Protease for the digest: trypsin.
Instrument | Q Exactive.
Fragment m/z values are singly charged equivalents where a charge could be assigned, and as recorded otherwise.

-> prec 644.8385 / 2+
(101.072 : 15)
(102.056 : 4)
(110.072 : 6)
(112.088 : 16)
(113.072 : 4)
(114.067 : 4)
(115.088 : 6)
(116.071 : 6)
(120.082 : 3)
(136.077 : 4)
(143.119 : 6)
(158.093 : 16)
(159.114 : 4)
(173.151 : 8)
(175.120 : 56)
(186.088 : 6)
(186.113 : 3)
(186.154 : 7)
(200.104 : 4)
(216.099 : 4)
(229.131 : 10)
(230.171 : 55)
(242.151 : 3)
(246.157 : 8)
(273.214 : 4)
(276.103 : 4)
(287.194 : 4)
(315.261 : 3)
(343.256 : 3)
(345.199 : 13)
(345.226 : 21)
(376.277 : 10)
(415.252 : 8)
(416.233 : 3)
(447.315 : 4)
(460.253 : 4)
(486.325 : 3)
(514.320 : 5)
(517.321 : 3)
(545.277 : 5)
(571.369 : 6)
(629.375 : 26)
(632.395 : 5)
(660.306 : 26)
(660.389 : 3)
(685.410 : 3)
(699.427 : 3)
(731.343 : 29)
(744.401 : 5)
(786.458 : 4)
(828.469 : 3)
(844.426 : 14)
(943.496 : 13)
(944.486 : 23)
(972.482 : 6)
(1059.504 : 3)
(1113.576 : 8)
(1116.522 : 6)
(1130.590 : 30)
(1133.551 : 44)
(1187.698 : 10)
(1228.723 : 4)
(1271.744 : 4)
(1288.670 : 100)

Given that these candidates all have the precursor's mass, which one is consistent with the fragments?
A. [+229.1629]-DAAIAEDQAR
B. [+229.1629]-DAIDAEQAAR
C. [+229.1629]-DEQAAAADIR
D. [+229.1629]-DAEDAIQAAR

Option D, [+229.1629]-DAEDAIQAAR.

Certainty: confident
Fragment annotation:
m/z 1288.670: p
m/z 175.120: y(1)
m/z 230.171: intact tag
m/z 731.343: b(5)
m/z 660.306: b(4)
m/z 629.375: y(6)
m/z 944.486: y(9)
m/z 158.093: y(1)-NH3
m/z 112.088: imm. R-NH3
m/z 101.072: imm. Q
m/z 844.426: b(6)
m/z 345.199: b(1)
m/z 229.131: y(2)-NH3
m/z 246.157: y(2)
m/z 972.482: b(7)
m/z 744.401: y(7)
m/z 545.277: b(3)
m/z 102.056: imm. E
m/z 416.233: b(2)